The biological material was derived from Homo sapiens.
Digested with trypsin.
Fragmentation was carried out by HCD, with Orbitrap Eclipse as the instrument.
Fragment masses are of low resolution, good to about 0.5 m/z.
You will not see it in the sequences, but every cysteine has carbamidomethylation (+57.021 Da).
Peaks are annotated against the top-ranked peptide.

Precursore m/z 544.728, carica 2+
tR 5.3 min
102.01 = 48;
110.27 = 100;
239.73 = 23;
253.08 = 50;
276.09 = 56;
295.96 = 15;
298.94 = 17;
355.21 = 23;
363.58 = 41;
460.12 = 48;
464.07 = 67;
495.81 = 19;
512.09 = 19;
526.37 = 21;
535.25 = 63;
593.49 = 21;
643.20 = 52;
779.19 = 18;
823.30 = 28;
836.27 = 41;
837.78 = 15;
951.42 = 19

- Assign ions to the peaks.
  b(5)-H2O 2+: 239.73
b(2): 253.08
y(2): 276.09
b(7) 2+: 363.58
y(4): 464.07
parent-H2O 2+: 535.25
y(5): 593.49
y(7): 779.19
y(8): 836.27
y(9): 951.42

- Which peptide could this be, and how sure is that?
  {"HDGADETSEK": 0.99}

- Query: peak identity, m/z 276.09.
  m/z 276.09 represents y(2), namely the last 2 residues (EK), charge 1+.

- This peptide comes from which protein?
  Isoform 2 of Protein SET (SET, Q01105-2), residues 17 to 26.